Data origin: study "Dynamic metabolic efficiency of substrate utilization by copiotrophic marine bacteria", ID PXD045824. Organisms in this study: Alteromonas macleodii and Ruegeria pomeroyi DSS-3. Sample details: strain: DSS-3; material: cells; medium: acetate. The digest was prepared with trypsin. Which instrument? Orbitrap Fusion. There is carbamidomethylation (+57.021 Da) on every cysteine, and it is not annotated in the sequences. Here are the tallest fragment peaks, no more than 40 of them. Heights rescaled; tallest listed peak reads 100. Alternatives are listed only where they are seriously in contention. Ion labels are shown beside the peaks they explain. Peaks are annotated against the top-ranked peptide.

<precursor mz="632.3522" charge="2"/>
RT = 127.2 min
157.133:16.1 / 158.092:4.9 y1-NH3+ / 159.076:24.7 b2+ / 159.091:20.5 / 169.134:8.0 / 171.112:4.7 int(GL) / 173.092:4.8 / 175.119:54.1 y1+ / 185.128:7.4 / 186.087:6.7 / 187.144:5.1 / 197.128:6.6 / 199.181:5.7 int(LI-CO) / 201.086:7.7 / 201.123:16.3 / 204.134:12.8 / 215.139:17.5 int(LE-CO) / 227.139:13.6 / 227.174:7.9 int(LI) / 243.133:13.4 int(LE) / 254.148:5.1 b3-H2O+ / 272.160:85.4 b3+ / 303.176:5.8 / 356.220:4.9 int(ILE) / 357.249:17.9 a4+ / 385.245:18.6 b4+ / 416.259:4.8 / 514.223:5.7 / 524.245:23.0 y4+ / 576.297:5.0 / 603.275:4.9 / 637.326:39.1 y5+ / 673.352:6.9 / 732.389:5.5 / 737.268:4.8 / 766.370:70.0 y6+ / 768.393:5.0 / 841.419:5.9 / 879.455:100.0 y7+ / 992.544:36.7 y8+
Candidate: TGLILEIFSDR 99%
Calculated mass: 1262.6871 Da | Mass error: +2.2 ppm | From protein: GTPase HflX (hflX, Q5LRP5) | Position in protein: 109-119 | Organism: Ruegeria pomeroyi | Observed mass: 1262.690 Da | Stretches of unproven order: T1-G2, F8-D10